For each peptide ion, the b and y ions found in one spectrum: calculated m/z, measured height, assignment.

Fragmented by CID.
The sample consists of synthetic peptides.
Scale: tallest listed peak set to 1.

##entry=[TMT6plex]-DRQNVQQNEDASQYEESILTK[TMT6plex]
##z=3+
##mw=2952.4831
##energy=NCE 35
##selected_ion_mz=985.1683
ProductMz	Int.	Annotation
345.197	0.04	b1+
372.204	0.02	b4++
376.276	0.21	y1+
477.323	0.23	y2+
549.796	0.04	b7++
590.407	0.38	y3+
606.818	0.09	b8++
629.357	0.02	b3+
670.369	0.04	y9++
671.339	0.07	b9++
703.492	0.14	y4+
728.853	0.88	b10++
743.400	0.07	b4+
749.404	0.05	y11++
764.371	0.07	b11++
790.524	0.29	y5+
806.917	0.05	y12++
807.887	0.12	b12++
842.468	0.12	b5+
871.438	0.14	y13++
919.566	0.23	y6+
928.460	0.02	y14++
953.448	1.00	b14++
970.527	0.32	b6+
1017.969	0.36	b15++
1048.609	0.18	y7+
1056.518	0.02	y16++
1082.491	0.32	b16++
1098.585	0.04	b7+
1126.007	0.25	b17++
1163.074	0.07	y18++
1182.549	0.29	b18++
1211.672	0.21	y8+
1212.628	0.07	b8+
1227.103	0.04	y19++
1239.091	0.32	b19++
1289.615	0.12	b20++
1305.154	0.34	y20++
1339.731	0.05	y9+
1341.671	0.09	b9+
1426.763	0.20	y10+
1456.698	0.07	b10+
1497.800	0.38	y11+
1527.735	0.04	b11+
1612.827	0.05	y12+
1614.767	0.04	b12+
1742.826	0.04	b13+
1855.912	0.02	y14+
$$$$

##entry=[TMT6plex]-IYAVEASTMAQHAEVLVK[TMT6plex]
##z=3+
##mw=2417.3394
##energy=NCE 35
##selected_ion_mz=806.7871
ProductMz	Int.	Annotation
343.254	0.13	b1+
344.252	0.03	y4++
376.276	0.46	y1+
408.773	0.02	y5++
444.292	0.03	y6++
475.344	0.47	y2+
506.318	0.07	b2+
512.821	0.19	y7++
577.355	0.17	b3+
588.428	0.70	y3+
612.369	0.03	y9++
676.423	0.24	b4+
677.889	0.09	y10++
687.497	0.43	y4+
766.392	0.90	b12++
771.929	0.09	y12++
816.539	0.46	y5+
866.432	1.00	b14++
871.969	0.08	y14++
876.503	0.13	b6+
887.576	0.60	y6+
915.966	0.89	b15++
921.503	0.06	y15++
957.022	0.07	y16++
963.535	0.09	b7+
972.509	0.70	b16++
1022.043	0.29	b17++
1024.635	0.34	y7+
1038.553	0.19	y17++
1064.583	0.05	b8+
1152.694	0.09	y8+
1195.623	0.03	b9+
1223.731	0.02	y9+
1266.660	0.14	b10+
1354.771	0.01	y10+
1394.719	0.20	b11+
1455.819	0.09	y11+
$$$$

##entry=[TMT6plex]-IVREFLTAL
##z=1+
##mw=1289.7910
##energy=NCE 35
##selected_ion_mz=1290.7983
ProductMz	Int.	Annotation
442.323	0.17	b2+
598.424	0.28	b3+
727.466	0.29	b4+
849.483	0.14	y7+
874.535	0.16	b5+
948.551	0.16	y8+
987.619	0.23	b6+
1088.667	0.26	b7+
1159.704	1.00	b8+
$$$$

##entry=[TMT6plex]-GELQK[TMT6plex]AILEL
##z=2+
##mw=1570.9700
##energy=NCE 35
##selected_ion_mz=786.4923
ProductMz	Int.	Annotation
416.234	0.05	b2+
458.307	0.02	y6++
507.821	0.16	b5++
529.318	0.13	b3+
543.340	0.43	b6++
599.882	0.69	b7++
656.424	0.68	b8++
657.377	0.06	b4+
720.945	1.00	b9++
915.608	0.05	y6+
1014.635	0.02	b5+
1043.666	0.05	y7+
1085.672	0.03	b6+
1156.750	0.06	y8+
1198.756	0.03	b7+
1285.793	0.02	y9+
$$$$

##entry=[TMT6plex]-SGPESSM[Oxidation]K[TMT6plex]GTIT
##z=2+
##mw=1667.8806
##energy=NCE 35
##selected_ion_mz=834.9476
ProductMz	Int.	Annotation
600.319	0.29	b4+
687.351	0.57	b5+
718.876	0.43	b10++
775.418	1.00	b11++
$$$$

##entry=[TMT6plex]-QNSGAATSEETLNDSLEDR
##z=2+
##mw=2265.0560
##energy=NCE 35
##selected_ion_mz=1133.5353
ProductMz	Int.	Annotation
358.229	0.08	b1+
419.188	0.02	y3+
472.272	0.16	b2+
532.273	0.06	y4+
559.304	0.09	b3+
616.325	0.14	b4+
619.305	1.00	y5+
687.362	0.22	b5+
734.332	0.09	y6+
754.839	0.02	y13++
758.399	0.17	b6+
790.358	0.01	y14++
848.374	0.14	y7+
854.387	0.02	y16++
859.447	0.16	b7+
946.479	0.05	b8+
961.458	0.13	y8+
1062.506	0.25	y9+
1075.522	0.24	b9+
1191.549	0.13	y10+
1204.564	0.23	b10+
1305.612	0.08	b11+
1320.591	0.09	y11+
1407.623	0.16	y12+
1418.696	0.16	b12+
1508.671	0.25	y13+
1532.739	0.09	b13+
1579.708	0.20	y14+
1647.766	0.74	b14+
1650.745	0.05	y15+
1707.767	0.11	y16+
1734.798	0.07	b15+
1794.799	0.11	y17+
1847.882	0.03	b16+
1908.842	0.14	y18+
1976.925	0.11	b17+
$$$$

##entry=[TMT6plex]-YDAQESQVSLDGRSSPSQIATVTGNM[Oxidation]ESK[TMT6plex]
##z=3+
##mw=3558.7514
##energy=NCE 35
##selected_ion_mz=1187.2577
ProductMz	Int.	Annotation
463.308	0.12	y2+
508.260	0.27	b2+
579.298	0.04	b3+
707.356	0.08	b4+
836.399	0.15	b5+
839.915	0.04	b13++
910.450	0.08	y6+
923.431	0.04	b6+
926.947	0.04	b15++
1011.498	0.12	y7+
1019.525	0.04	y17++
1048.036	1.00	y18++
1051.489	0.15	b7+
1083.019	0.19	b18++
1105.550	0.08	y19++
1110.566	0.08	y8+
1139.561	0.15	b19++
1150.558	0.19	b8+
1205.608	0.04	y21++
1211.614	0.08	y9+
1225.604	0.15	b21++
1237.590	0.04	b9+
1255.142	0.04	y22++
1275.138	0.12	b22++
1282.651	0.08	y10+
1325.661	0.12	b23++
1362.687	0.12	y24++
1395.735	0.08	y11+
1411.194	0.08	b25++
1427.208	0.04	y25++
1465.701	0.77	b11+
1526.756	0.27	y27++
1549.233	0.08	b27++
$$$$

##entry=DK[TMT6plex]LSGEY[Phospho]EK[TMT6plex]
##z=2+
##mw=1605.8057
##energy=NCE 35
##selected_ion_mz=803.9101
ProductMz	Int.	Annotation
376.276	0.14	y1+
430.240	0.01	b6++
473.292	0.07	b2+
505.318	0.05	y2+
551.755	0.02	b7++
567.768	0.02	y7++
586.376	0.07	b3+
616.276	0.02	b8++
673.408	0.08	b4+
730.430	0.07	b5+
746.397	1.00	y8++
748.348	0.14	y3+
859.472	0.04	b6+
877.391	0.02	y4+
934.412	0.06	y5+
1021.444	0.08	y6+
1102.502	0.02	b7+
1134.528	0.06	y7+
1231.545	0.05	b8+
$$$$

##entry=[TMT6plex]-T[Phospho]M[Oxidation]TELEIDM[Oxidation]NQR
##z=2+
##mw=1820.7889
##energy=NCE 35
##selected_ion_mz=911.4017
ProductMz	Int.	Annotation
303.178	0.06	y2+
396.687	0.06	y6++
411.184	0.29	b1+
417.220	0.06	y3+
461.208	0.02	y7++
517.750	0.04	y8++
558.220	0.07	b2+
564.256	1.00	y4+
582.272	0.04	y9++
659.267	0.03	b3+
679.283	0.36	y5+
706.313	0.02	y11++
788.310	0.30	b4+
792.367	0.40	y6+
901.394	0.16	b5+
921.409	0.18	y7+
1030.437	0.29	b6+
1034.494	0.45	y8+
1143.521	0.32	b7+
1163.536	0.15	y9+
1258.548	0.68	b8+
1264.584	0.15	y10+
1405.583	0.03	b9+
1411.619	0.37	y11+
1519.626	0.03	b10+
1647.684	0.04	b11+
$$$$

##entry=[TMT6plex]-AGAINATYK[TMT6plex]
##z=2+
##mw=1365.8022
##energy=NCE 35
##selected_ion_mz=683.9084
ProductMz	Int.	Annotation
301.207	0.29	b1+
358.229	0.29	b2+
376.276	0.44	y1+
429.266	0.87	b3+
539.339	0.47	y2+
542.350	0.54	b4+
640.387	0.54	y3+
656.393	0.52	b5+
711.424	0.47	y4+
727.430	0.41	b6+
825.467	1.00	y5+
828.478	0.38	b7+
938.551	0.47	y6+
991.541	0.22	b8+
1009.588	0.27	y7+
1066.609	0.52	y8+
$$$$

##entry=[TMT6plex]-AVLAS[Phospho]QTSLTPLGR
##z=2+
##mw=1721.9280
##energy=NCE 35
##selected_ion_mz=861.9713
ProductMz	Int.	Annotation
301.207	0.10	b1+
345.224	0.07	y3+
372.224	0.04	y7++
400.276	0.10	b2+
442.277	0.14	y4+
513.360	0.16	b3+
543.325	0.66	y5+
570.276	0.03	y10++
584.397	0.10	b4+
605.795	0.07	y11++
656.409	0.12	y6+
662.337	0.25	y12++
711.871	0.06	y13++
743.441	0.15	y7+
751.395	0.12	b5+
844.489	1.00	y8+
879.454	0.07	b6+
972.547	0.17	y9+
980.502	0.07	b7+
1067.534	0.05	b8+
1139.546	0.06	y10+
1180.618	0.05	b9+
1210.583	0.04	y11+
1281.665	0.06	b10+
1323.667	0.05	y12+
1378.718	0.05	b11+
1422.735	0.03	y13+
1491.802	0.02	b12+
1548.824	0.05	b13+
$$$$

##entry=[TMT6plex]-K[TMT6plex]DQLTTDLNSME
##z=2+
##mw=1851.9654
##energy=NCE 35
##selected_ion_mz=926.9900
ProductMz	Int.	Annotation
573.350	0.04	b6++
587.428	0.04	b1+
593.260	0.01	y5+
630.864	1.00	b7++
687.406	0.22	b8++
702.455	0.29	b2+
744.427	0.53	b9++
787.943	0.34	b10++
809.335	0.01	y7+
830.514	0.10	b3+
853.463	0.25	b11++
910.382	0.04	y8+
943.598	0.07	b4+
1044.645	0.04	b5+
1145.693	0.02	b6+
1151.525	0.05	y10+
1260.720	0.12	b7+
1373.804	0.06	b8+
1487.847	0.02	b9+
$$$$